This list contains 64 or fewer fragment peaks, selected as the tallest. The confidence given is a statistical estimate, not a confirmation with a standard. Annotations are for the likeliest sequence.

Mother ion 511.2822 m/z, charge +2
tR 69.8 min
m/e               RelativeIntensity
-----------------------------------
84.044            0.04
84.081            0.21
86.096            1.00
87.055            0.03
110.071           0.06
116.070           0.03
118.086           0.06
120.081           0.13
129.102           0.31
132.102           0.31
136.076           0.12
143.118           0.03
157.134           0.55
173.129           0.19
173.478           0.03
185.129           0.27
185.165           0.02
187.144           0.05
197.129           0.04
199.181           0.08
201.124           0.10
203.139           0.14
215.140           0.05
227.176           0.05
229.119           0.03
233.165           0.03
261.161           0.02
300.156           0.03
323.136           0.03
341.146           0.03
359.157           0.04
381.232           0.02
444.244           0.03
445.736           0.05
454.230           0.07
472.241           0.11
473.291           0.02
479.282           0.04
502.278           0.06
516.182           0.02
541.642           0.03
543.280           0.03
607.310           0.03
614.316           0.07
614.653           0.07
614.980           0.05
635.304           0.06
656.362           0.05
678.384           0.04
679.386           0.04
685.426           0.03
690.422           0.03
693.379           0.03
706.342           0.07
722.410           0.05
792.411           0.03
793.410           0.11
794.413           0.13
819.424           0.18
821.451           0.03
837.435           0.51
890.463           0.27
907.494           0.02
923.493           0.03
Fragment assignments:
132.102	y1 +L
203.139	y2 +A
722.410	y6
229.119	b2 +DI
300.156	b3 +A
543.280	b5 +DK
656.362	b6 +L
819.424	b7 +Y
890.463	b8 +A
445.736	b8++
185.129	y2-H2O
201.124	a2
502.278	p-H2O++
84.081	imm(K-NH3)
86.096	imm(L/I)
136.076	imm(Y)
Best match: DIADKLYAL (99%)
Formula: C47H76N10O15
Calculated monoisotopic mass: 1020.5492 Da
Matched intensity: 45%
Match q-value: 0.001
Source protein: Popeye domain-containing protein 3 (POPDC3, Q9HBV1)
Protein positions: 238-246
Protein's organism: Homo sapiens
Measured neutral mass: 1020.550 Da
Order taken from the database: D1-I2, D4-K5

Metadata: The sample under study is from Homo sapiens. The samples were not digested with a protease. MS instrument: Orbitrap Fusion | fragmentation: HCD.